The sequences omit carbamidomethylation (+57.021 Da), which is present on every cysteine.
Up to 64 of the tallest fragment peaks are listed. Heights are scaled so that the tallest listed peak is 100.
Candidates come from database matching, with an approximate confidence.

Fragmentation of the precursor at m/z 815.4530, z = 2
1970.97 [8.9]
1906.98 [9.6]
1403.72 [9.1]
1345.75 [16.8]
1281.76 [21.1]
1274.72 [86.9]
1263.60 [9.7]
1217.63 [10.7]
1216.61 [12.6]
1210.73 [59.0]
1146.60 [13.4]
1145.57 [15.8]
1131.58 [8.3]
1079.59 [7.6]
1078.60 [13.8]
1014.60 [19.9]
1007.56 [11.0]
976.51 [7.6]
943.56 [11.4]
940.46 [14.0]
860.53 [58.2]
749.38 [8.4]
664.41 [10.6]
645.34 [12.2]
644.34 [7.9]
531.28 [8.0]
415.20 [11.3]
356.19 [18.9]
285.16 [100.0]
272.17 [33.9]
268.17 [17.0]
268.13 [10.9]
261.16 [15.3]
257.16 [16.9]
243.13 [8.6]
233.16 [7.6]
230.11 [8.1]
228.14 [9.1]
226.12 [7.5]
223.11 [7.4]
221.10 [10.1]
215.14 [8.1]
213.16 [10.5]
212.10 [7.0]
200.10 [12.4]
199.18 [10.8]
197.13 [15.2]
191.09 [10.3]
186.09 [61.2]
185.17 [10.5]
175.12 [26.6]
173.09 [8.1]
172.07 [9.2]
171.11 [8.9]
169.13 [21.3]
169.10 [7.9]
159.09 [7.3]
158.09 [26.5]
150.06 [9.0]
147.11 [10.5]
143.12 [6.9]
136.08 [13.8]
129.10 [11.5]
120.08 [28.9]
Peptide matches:
1. NAVAPVAM[+15.9949]PVGLSFLK - almost certain
Calculated monoisotopic mass: 1628.8960 Da | Explained intensity: 64% | Bond coverage: 8 of 15 | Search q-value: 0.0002 | Source protein: Pentachlorophenol 4-monooxygenase (pcpB3, A0ABY3YUB9) | Protein positions: 357-372 | Residues whose order the peaks leave open: N1-A2, P5-V6, P9-V10, G11-L15
Fragment assignments: [(285.16, "b3"), (1274.72, "y12"), (186.09, "b2"), (1210.73, "y12-CH4SO"), (860.53, "y8"), (120.08, "imm. F"), (158.09, "a2"), (169.13, "internal PV-CO"), (1281.76, "y13-CH4SO"), (1014.60, "y10-CH4SO"), (356.19, "b4"), (268.17, "internal VAP"), (257.16, "a3"), (1345.75, "y13"), (261.16, "internal FL"), (197.13, "internal PV"), (1078.60, "y10"), (129.10, "y1-H2O"), (943.56, "y9-CH4SO"), (415.20, "internal PVAM[+15.9949]"), (1007.56, "y9"), (268.13, "b3-NH3"), (664.41, "y6"), (147.11, "y1"), (171.11, "internal AV"), (169.10, "internal AP"), (233.16, "internal FL-CO"), (143.12, "internal AV-CO")]

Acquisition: In terms of species, the sample is from Streptomyces rimosus subsp. rimosus. Sample details: material: cells. Proteins were subjected to digestion with trypsin. For these measurements the instrument was Q Exactive HF. Fragment peaks have been charge-reduced to 1+ wherever their charge could be determined.